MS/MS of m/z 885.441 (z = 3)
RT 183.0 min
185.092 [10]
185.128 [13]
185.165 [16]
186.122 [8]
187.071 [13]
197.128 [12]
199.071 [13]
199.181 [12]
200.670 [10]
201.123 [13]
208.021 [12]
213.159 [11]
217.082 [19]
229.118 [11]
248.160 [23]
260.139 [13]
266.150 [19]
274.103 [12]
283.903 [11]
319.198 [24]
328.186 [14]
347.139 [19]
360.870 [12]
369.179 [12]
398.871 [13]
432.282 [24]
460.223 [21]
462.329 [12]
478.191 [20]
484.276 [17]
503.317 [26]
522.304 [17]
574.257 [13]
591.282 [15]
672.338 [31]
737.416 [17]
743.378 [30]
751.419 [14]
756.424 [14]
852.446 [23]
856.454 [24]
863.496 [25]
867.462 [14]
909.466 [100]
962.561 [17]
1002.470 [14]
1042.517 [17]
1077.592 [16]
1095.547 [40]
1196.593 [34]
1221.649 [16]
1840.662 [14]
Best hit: SLPSVIM(+15.99)QAIGESETWGDYAALATK
Match confidence: 90%
Modified residues: oxidation on M7
Molecular formula: C117H184N28O40S
Monoisotopic mass: 2653.2945 Da
Share of listed intensity explained: 44%
Residues whose order the peaks leave open: S1-L2, P3-V5, I6-E14, Y19-A20, T24-K25
Peak annotations:
185.092 [10] ?
185.128 [13] ?
185.165 [16] ?
186.122 [8] ?
187.071 [13] ?
197.128 [12] ?
199.071 [13] ?
199.181 [12] ?
200.670 [10] ?
201.123 [13] b2
208.021 [12] ?
213.159 [11] ?
217.082 [19] ?
229.118 [11] ?
248.160 [23] y2
260.139 [13] ?
266.150 [19] ?
274.103 [12] internal GES
283.903 [11] ?
319.198 [24] y3
328.186 [14] ?
347.139 [19] internal M(+15.99)QA
360.870 [12] ?
369.179 [12] ?
398.871 [13] ?
432.282 [24] y4
460.223 [21] internal IM(+15.99)QA
462.329 [12] ?
478.191 [20] ?
484.276 [17] b5
503.317 [26] y5
522.304 [17] ?
574.257 [13] ?
591.282 [15] ?
672.338 [31] internal PSVIM(+15.99)Q
737.416 [17] y7
743.378 [30] ?
751.419 [14] ?
756.424 [14] ?
852.446 [23] y8
856.454 [24] ?
863.496 [25] ?
867.462 [14] ?
909.466 [100] y9
962.561 [17] ?
1002.470 [14] ?
1042.517 [17] ?
1077.592 [16] ?
1095.547 [40] y10
1196.593 [34] y11
1221.649 [16] ?
1840.662 [14] ?

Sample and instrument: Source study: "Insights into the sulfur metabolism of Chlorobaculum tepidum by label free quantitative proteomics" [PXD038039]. Sample source (organism): Chlorobaculum tepidum TLS. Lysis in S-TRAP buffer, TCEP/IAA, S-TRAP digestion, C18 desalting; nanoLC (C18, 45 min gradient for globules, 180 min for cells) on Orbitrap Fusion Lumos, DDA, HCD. Proteolysis was carried out with trypsin. Fragmented by HCD.